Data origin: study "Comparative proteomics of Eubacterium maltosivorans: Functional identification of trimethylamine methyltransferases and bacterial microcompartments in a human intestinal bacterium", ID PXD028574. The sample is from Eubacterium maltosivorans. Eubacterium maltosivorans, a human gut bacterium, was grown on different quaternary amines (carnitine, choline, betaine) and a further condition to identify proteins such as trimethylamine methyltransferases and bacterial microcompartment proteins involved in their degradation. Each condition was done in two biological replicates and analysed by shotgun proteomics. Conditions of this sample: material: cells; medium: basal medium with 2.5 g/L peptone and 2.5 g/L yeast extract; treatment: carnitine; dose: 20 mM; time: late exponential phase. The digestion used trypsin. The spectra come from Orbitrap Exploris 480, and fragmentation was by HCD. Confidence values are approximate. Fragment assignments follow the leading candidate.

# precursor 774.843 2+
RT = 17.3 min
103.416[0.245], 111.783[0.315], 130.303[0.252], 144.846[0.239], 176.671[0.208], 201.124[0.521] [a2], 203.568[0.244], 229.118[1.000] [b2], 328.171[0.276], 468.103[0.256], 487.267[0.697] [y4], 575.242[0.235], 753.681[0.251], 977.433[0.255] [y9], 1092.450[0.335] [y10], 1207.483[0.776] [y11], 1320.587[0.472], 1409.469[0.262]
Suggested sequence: VELDDSDSNSPGWK [0.90]
Modifications: none | Chemical formula: C65H97N17O27 | Theoretical neutral mass: 1547.6740 Da | Matched intensity: 52% | Bonds covered: 5 of 13 | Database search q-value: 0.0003 | Species: Eubacterium maltosivorans